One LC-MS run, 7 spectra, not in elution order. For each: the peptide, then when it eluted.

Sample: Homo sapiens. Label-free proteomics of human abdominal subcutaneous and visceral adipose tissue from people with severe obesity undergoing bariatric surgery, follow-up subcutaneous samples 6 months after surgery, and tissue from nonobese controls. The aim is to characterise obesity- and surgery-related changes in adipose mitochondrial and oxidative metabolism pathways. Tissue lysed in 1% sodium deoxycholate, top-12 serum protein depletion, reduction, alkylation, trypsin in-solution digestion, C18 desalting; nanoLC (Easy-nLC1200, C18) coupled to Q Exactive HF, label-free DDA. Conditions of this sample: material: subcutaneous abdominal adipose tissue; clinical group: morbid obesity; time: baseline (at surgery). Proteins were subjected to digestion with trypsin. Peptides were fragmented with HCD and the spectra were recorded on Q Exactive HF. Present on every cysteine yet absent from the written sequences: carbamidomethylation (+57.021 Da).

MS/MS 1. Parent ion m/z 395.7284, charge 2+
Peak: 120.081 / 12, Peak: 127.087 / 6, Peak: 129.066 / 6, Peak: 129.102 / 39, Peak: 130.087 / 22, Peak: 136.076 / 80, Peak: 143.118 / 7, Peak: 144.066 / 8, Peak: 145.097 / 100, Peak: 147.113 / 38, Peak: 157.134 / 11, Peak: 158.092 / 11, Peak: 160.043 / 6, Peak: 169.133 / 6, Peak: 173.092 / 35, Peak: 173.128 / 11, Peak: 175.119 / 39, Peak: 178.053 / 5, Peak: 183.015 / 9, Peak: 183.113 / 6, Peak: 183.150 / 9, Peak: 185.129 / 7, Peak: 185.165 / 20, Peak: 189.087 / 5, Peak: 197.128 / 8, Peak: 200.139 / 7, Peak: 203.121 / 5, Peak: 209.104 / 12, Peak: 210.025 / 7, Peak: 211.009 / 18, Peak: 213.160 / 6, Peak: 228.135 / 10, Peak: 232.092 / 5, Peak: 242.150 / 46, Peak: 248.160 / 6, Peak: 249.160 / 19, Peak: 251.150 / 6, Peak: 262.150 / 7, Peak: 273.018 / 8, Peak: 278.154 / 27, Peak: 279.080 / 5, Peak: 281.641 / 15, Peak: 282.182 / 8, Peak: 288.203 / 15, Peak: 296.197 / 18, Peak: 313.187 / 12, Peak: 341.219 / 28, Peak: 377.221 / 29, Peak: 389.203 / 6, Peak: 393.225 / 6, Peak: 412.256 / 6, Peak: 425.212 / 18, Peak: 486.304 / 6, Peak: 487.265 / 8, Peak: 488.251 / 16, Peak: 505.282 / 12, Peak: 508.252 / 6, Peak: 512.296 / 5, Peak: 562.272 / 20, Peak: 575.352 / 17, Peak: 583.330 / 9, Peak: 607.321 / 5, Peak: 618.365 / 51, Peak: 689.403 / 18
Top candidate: TALQVMK - near certain, 99%
Peak labels:
- 129.102: y1-H2O
- 130.087: y1-NH3
- 145.097: a2
- 147.113: y1
- 173.092: b2
- 278.154: y2
- 313.187: internal-ALQ
- 341.219: internal-LQV
- 377.221: y3
- 412.256: internal-ALQV
- 488.251: y4-NH3
- 505.282: y4
- 618.365: y5
- 689.403: y6
RT (min): 27.1

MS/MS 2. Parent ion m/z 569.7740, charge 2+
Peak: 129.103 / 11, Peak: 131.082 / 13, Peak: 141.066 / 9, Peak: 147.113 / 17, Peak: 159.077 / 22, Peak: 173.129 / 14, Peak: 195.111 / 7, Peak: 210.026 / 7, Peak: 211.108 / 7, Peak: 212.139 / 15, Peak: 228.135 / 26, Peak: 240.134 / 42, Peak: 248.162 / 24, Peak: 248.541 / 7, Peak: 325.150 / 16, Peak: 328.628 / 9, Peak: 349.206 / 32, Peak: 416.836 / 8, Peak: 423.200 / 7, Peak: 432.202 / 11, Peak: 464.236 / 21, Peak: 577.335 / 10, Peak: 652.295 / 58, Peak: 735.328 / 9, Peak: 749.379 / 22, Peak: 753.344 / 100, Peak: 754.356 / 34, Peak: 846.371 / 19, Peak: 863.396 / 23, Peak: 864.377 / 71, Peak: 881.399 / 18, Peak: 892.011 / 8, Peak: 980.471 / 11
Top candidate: GTVQTGMDTTK - near certain, 99%
Peak labels:
- 129.103: y1-H2O
- 131.082: a2
- 141.066: b2-H2O
- 147.113: y1
- 159.077: b2
- 228.135: internal-VQ
- 240.134: b3-H2O
- 248.162: y2
- 349.206: y3
- 432.202: y8-H2O++
- 464.236: y4
- 652.295: y6
- 735.328: y7-H2O
- 753.344: y7
- 863.396: y8-H2O
- 864.377: y8-NH3
- 881.399: y8
- 980.471: y9
RT (min): 15.9

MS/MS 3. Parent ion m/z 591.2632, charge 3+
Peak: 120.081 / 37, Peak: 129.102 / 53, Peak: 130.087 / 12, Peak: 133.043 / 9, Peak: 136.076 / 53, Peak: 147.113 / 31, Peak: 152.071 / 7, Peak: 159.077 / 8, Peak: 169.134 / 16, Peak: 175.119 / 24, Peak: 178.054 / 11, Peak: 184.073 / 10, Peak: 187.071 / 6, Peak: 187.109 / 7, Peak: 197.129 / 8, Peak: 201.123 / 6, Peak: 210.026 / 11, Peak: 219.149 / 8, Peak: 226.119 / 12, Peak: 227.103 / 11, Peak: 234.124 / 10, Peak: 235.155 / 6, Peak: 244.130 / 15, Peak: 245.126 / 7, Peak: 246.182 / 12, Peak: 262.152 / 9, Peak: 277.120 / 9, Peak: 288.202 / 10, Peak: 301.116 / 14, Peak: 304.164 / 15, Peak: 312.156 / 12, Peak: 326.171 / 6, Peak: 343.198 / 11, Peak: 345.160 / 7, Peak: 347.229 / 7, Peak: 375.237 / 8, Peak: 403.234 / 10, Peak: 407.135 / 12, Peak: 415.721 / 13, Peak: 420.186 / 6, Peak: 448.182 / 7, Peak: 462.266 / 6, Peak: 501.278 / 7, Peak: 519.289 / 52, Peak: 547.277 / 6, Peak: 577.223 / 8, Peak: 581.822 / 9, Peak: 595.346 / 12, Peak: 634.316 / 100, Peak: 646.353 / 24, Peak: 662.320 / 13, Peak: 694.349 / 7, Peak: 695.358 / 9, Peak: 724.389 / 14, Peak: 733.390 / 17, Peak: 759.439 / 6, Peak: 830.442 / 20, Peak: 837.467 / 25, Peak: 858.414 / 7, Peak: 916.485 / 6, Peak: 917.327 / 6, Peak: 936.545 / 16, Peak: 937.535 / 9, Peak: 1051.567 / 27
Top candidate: ADNFEYSDPVDGSISR - near certain, 99%
Peak labels:
- 120.081: F immonium
- 136.076: Y immonium
- 159.077: a2
- 169.134: internal-PV-CO
- 175.119: y1
- 187.071: b2
- 197.129: internal-PV
- 201.123: internal-SI
- 245.126: y2-NH3
- 262.152: y2
- 277.120: internal-FE
- 301.116: b3
- 312.156: internal-DPV
- 375.237: y3
- 415.721: y8++
- 420.186: a4
- 448.182: b4
- 462.266: y4
- 501.278: y5-H2O
- 519.289: y5
- 577.223: b5
- 634.316: y6
- 733.390: y7
- 830.442: y8
RT (min): 50.7

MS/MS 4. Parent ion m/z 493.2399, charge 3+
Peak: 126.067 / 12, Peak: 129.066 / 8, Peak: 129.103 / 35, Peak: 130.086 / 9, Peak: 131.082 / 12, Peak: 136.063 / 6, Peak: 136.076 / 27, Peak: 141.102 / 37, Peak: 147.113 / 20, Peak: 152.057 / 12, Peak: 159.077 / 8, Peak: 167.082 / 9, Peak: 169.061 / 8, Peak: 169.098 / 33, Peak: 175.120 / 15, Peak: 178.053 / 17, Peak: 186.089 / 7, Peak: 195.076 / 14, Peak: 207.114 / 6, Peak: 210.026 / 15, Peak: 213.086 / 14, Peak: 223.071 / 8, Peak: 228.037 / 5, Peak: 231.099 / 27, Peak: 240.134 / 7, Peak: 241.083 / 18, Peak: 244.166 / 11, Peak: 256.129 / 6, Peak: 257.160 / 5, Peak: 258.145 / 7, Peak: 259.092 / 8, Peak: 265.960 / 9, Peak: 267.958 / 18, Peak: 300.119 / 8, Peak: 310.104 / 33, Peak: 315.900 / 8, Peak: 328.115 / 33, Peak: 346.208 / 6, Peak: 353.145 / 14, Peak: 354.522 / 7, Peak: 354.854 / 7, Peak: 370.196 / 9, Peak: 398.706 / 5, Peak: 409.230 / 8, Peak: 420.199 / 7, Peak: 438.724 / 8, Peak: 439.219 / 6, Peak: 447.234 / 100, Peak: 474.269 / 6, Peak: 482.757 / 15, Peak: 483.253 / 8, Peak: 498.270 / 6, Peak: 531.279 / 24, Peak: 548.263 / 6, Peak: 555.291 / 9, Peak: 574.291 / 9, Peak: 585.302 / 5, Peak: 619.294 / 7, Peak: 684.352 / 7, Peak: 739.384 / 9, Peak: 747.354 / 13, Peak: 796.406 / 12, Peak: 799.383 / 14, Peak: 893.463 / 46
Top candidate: EESAPAPGHQQAQK - near certain, 99%
Peak labels:
- 129.103: y1-H2O
- 130.086: y1-NH3
- 131.082: internal-SA-CO
- 141.102: internal-AP-CO
- 147.113: y1
- 159.077: internal-SA
- 169.098: internal-AP
- 231.099: a2
- 240.134: internal-APA
- 241.083: b2-H2O
- 256.129: internal-SAP
- 257.160: y2-H2O
- 258.145: y2-NH3
- 259.092: b2
- 328.115: b3-H2O
- 346.208: y3
- 370.196: y6++
- 398.706: y7++
- 420.199: internal-PGHQ
- 438.724: y8-NH3++
- 447.234: y8++
- 474.269: y4
- 482.757: y9++
- 531.279: y10++
- 548.263: internal-PGHQQ
- 585.302: y5-NH3
- 619.294: internal-PGHQQA
- 739.384: y6
- 796.406: y7
- 893.463: y8
RT (min): 9.0

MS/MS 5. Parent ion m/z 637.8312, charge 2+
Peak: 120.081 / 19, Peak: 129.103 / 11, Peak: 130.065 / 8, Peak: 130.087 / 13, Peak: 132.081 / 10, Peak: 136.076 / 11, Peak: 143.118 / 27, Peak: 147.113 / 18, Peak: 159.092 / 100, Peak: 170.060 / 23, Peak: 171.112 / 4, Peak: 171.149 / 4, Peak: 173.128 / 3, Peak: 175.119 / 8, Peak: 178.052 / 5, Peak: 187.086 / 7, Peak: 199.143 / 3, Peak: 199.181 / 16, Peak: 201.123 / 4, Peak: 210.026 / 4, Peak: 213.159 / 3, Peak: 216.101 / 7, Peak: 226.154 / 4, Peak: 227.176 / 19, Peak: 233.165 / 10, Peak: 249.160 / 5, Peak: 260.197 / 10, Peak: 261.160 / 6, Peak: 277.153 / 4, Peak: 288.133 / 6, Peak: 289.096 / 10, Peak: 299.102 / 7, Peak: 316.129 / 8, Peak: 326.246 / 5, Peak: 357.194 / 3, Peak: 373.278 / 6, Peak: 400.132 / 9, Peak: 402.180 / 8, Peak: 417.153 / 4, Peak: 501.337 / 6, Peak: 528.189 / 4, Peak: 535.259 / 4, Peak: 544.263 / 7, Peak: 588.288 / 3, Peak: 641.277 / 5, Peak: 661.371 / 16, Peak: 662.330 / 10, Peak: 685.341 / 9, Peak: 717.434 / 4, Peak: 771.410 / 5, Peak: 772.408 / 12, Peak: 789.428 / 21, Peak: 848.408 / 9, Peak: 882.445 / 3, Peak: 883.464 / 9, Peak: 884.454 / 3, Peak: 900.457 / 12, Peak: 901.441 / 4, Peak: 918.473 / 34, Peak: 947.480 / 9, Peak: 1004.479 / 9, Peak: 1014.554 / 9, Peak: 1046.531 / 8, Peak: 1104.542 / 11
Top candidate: GLWEQCQLLK - near certain, 99%
Peak labels:
- 129.103: y1-H2O
- 130.087: y1-NH3
- 143.118: a2
- 147.113: y1
- 159.092: W immonium
- 171.112: b2
- 199.181: internal-LL-CO
- 227.176: internal-LL
- 260.197: y2
- 288.133: internal-WE-CO
- 289.096: internal-QC
- 316.129: internal-WE
- 357.194: b3
- 373.278: y3
- 402.180: internal-CQL
- 417.153: internal-QCQ
- 501.337: y4
- 544.263: y8-NH3++
- 661.371: y5
- 772.408: y6-NH3
- 789.428: y6
- 900.457: y7-H2O
- 901.441: y7-NH3
- 918.473: y7
- 1104.542: y8
RT (min): 61.7

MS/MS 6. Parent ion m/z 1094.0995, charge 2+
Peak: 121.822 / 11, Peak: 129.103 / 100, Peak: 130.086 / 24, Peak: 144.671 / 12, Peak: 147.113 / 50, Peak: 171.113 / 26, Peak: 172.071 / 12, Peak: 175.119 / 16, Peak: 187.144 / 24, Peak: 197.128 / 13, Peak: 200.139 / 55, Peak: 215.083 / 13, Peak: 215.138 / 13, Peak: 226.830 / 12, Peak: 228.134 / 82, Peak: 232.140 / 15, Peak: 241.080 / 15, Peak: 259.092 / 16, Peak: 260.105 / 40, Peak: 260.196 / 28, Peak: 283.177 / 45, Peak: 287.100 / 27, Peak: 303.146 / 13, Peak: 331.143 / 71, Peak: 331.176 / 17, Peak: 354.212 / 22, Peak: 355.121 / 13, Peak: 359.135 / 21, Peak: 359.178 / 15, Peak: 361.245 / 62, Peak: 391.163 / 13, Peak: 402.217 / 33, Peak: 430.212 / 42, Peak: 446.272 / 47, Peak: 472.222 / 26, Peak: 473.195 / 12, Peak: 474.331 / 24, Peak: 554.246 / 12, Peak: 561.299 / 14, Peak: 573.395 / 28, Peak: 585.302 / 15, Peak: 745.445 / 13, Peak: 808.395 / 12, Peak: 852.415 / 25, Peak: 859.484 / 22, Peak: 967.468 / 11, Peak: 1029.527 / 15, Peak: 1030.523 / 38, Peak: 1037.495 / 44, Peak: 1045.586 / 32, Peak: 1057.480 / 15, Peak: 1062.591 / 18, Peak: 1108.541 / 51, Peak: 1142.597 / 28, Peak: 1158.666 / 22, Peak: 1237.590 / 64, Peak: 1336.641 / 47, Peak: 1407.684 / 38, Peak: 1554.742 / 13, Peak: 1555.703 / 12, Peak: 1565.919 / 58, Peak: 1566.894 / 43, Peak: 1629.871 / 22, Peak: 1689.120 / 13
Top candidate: VAGMAKPNM(ox)IISVNGDVITIK - near certain, 99%
Peak labels:
- 129.103: y1-H2O
- 130.086: y1-NH3
- 147.113: y1
- 171.113: b2
- 200.139: a3
- 228.134: b3
- 260.105: internal-AGM
- 260.196: y2
- 287.100: internal-NGD
- 331.143: internal-AGMA
- 359.178: b4
- 361.245: y3
- 402.217: a5
- 430.212: b5
- 472.222: internal-PNM(ox)I
- 474.331: y4
- 573.395: y5
- 585.302: internal-PNM(ox)II
- 745.445: y7
- 859.484: y8
- 1029.527: b10
- 1045.586: y10
- 1142.597: b11
- 1158.666: y11
- 1629.871: y15
RT (min): 67.0

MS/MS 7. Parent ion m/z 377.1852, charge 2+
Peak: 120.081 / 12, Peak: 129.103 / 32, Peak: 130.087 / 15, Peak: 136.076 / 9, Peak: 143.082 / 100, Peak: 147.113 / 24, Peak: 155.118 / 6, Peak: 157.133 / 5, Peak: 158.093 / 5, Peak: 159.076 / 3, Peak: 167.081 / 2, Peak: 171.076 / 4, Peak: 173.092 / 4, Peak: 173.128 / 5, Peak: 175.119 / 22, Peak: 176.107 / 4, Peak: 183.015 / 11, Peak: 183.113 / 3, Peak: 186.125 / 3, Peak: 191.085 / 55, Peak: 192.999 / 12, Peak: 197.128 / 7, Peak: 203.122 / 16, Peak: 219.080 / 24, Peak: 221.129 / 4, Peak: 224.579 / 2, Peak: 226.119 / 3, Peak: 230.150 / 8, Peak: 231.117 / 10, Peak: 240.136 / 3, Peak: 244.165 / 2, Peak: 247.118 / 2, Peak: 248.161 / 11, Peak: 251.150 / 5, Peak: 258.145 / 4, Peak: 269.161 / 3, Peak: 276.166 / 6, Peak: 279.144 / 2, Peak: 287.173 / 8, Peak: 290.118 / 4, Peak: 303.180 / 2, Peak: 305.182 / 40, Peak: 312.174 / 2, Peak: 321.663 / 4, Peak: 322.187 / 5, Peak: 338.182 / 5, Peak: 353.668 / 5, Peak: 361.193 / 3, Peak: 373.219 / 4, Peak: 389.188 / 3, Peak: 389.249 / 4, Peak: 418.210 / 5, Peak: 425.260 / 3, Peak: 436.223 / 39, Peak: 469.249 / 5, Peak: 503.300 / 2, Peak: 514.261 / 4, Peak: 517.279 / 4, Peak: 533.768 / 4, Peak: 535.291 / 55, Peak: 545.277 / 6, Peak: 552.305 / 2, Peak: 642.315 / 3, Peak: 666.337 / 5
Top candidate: SMVMGTK - near certain, 99%
Peak labels:
- 129.103: y1-H2O
- 130.087: y1-NH3
- 147.113: y1
- 159.076: internal-GT
- 191.085: a2
- 203.122: internal-MV-CO
- 219.080: b2
- 230.150: y2-H2O
- 231.117: internal-MV
- 248.161: y2
- 287.173: y3-H2O
- 290.118: internal-MGT
- 305.182: y3
- 389.188: internal-VMGT
- 418.210: y4-H2O
- 436.223: y4
- 517.279: y5-H2O
- 535.291: y5
- 666.337: y6
RT (min): 15.2